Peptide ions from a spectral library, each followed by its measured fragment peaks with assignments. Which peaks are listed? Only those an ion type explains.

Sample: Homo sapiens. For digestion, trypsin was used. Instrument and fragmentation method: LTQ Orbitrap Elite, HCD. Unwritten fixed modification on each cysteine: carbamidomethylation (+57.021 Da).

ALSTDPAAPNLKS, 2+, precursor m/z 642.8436
157.133, 85 "a2"
161.091, 5 "internal ST-28"
169.097, 5 "internal PA"
171.076, 16 "internal ST-18"
185.128, 43 "b2"
189.087, 6 "internal ST"
212.103, 13 "internal PN"
234.144, 10 "y2"
240.133, 6 "internal PAA"
242.186, 7 "internal LK"
254.150, 5 "b3-18"
272.160, 12 "b3"
284.123, 4 "internal DPA"
286.103, 19 "internal STD-18"
304.113, 13 "internal STD"
325.186, 20 "internal PNL"
355.201, 4 "b4-18"
396.221, 6 "internal APNL"
399.231, 18 "y8^2+"
451.226, 7 "internal PAAPN"
453.280, 19 "internal PNLK"
470.224, 7 "b5-18"
488.230, 6 "b5"
558.324, 70 "y5"
564.316, 15 "internal PAAPNL"
629.360, 21 "y6"
700.400, 8 "y7"
727.359, 5 "b8"
797.450, 100 "y8"
912.477, 17 "y9"
1013.521, 10 "y10"
1100.560, 25 "y11"
Probability correct: 99%

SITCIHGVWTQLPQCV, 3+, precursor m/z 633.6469
133.043, 29 "imm. C(cam)"
159.092, 13 "imm. W"
173.128, 100 "a2"
198.124, 10 "internal PQ-28"
201.123, 24 "b2"
226.118, 59 "internal PQ"
230.113, 6 "internal TQ"
260.106, 18 "y2-18"
278.116, 56 "y2"
386.147, 17 "internal PQC"
486.201, 17 "y4-17"
503.229, 38 "y4"
512.224, 6 "internal TCIH"
616.304, 6 "y5"
712.342, 7 "b6"
769.363, 10 "b7"
868.429, 25 "b8"
1054.505, 15 "b9"
1137.550, 11 "b10-18"
1265.593, 7 "b11-18"
1266.616, 8 "b11-17"
1283.628, 16 "b11"
1396.686, 8 "b12"
1397.693, 8 "b12 iso1"
Probability correct: 99%

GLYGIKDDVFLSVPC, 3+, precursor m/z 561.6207
120.081, 33 "imm. F"
136.075, 17 "imm. Y"
143.117, 19 "a2"
171.113, 5 "b2"
179.049, 35 "y1"
276.101, 100 "y2"
391.195, 5 "b4"
862.428, 8 "b8"
961.493, 16 "b9"
1108.563, 6 "b10"
Probability correct: 99%

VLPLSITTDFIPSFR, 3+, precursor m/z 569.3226
120.080, 37 "imm. F"
167.081, 2 "internal PS-18"
175.119, 8 "y1"
183.149, 11 "internal LP-28"
185.091, 3 "internal PS"
185.164, 20 "a2"
211.144, 8 "internal LP"
213.160, 9 "b2"
217.081, 2 "internal TD"
253.639, 20 "y4^2+"
280.166, 9 "internal PLS-18"
298.175, 9 "internal PLS"
305.160, 3 "y2-17"
322.186, 3 "y2"
409.218, 11 "y3"
411.256, 4 "internal LPLS"
441.228, 2 "y7^2+"
488.259, 2 "y4-18"
489.245, 8 "y4-17"
506.271, 100 "y4"
512.306, 4 "internal PLSIT"
605.395, 2 "b6-18"
619.358, 8 "y5"
623.410, 2 "b6"
766.422, 10 "y6"
881.450, 4 "y7"
982.491, 4 "y8"
1283.665, 5 "y11"
Probability correct: 99%

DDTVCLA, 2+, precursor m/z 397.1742
133.043, 85 "imm. C(cam)"
173.128, 15 "internal TV-28"
201.123, 12 "internal TV"
203.067, 21 "a2"
203.139, 20 "y2"
231.061, 28 "b2"
246.126, 23 "internal CL-28"
260.108, 10 "internal VC"
274.122, 17 "internal CL"
314.099, 100 "b3-18"
332.108, 87 "b3"
361.154, 11 "internal TVC"
413.165, 71 "b4-18"
431.177, 27 "b4"
573.193, 9 "b5-18"
Probability correct: 95%